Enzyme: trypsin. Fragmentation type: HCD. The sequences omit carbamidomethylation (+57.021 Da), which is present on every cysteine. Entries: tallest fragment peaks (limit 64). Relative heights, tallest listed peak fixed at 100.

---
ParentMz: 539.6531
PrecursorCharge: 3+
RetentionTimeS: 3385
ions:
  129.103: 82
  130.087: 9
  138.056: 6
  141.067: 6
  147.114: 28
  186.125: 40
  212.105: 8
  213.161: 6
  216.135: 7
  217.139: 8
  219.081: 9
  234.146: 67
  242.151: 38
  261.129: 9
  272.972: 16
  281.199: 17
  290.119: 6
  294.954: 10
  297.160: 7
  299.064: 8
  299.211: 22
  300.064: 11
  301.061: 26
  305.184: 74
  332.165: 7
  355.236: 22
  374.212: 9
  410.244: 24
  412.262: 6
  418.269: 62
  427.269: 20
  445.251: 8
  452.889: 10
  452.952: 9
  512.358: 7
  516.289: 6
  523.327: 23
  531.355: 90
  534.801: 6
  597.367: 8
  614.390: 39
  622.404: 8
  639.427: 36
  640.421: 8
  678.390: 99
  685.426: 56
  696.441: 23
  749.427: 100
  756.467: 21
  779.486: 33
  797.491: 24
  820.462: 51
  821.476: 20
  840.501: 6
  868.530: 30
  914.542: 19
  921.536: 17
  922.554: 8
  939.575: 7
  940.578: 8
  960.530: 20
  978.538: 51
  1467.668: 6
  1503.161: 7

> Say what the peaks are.
* 147.114 = y1 +K
* 234.146 = y2 +S
* 305.184 = y3 +A
* 418.269 = y4 +L
* 531.355 = y5 +L
* 678.390 = y6 +M[Oxidation]
* 749.427 = y7 +A
* 820.462 = y8 +A
* 978.538 = y10 +GT
* 186.125 = b2 +GK
* 299.211 = b3 +L
* 427.269 = b4 +Q
* 639.427 = b6 +LV
* 696.441 = b7 +G
* 797.491 = b8 +T
* 868.530 = b9 +A
* 939.575 = b10 +A
* 129.103 = y1-H2O
* 130.087 = y1-NH3
* 216.135 = y2-H2O
* 614.390 = y6-CH4SO
* 685.426 = y7-CH4SO
* 756.467 = y8-CH4SO
* 914.542 = y10-CH4SO
* 960.530 = y10-H2O
* 281.199 = b3-H2O
* 410.244 = b4-NH3
* 523.327 = b5-NH3
* 622.404 = b6-NH3
* 779.486 = b8-H2O
* 922.554 = b10-NH3
* 534.801 = b11-H2O^2
* 213.161 = LV internal
* 219.081 = AM[Oxidation] internal
* 242.151 = LQ internal
* 261.129 = M[Oxidation]L internal
* 290.119 = AAM[Oxidation] internal
* 332.165 = AM[Oxidation]L internal
* 355.236 = LQL internal
* 374.212 = M[Oxidation]LL internal
* 445.251 = AM[Oxidation]LL internal
* 940.578 = b10+i

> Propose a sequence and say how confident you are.
  GKLQLVGTAAM[Oxidation]LLASK [very strong]

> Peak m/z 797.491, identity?
Peak at m/z 797.491, assigned b8: the first 8 residues (GKLQLVGT), charge 1+.